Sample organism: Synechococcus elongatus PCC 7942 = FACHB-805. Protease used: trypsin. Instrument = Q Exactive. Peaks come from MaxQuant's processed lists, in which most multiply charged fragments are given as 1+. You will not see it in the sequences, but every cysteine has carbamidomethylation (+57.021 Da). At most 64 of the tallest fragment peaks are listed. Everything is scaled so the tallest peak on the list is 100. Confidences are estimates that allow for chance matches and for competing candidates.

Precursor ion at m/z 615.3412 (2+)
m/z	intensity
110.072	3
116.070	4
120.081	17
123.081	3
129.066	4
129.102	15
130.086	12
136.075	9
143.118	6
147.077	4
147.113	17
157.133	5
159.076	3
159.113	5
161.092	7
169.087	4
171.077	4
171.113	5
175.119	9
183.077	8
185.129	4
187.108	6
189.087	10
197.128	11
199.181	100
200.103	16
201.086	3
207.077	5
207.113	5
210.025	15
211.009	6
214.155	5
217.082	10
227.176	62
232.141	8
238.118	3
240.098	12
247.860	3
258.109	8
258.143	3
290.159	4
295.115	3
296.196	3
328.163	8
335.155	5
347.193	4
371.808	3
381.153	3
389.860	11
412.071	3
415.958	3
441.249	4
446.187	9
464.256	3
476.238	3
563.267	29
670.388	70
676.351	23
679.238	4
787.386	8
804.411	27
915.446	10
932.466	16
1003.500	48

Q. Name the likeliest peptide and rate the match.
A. LLAQQLSEAEK
Confidence: 99%

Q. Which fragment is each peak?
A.
129.102: y1-H2O
130.086: y1-NH3
147.113: y1
157.133: int LA-CO
183.077: int EA-H2O
185.129: int LA
189.087: int SE-CO
199.181: a2
200.103: int AQ
201.086: int EA
217.082: int SE
227.176: b2
258.143: y2-H2O
328.163: int AQQ
347.193: y3
441.249: int LAQQ
476.238: y4
563.267: y5
676.351: y6
787.386: y7-NH3
804.411: y7
915.446: y8-NH3
932.466: y8
1003.500: y9

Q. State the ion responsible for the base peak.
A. It is a2 at m/z 199.181: the first 2 residues (LL), charge 1+, minus CO.

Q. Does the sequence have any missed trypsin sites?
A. Missed sites: 0.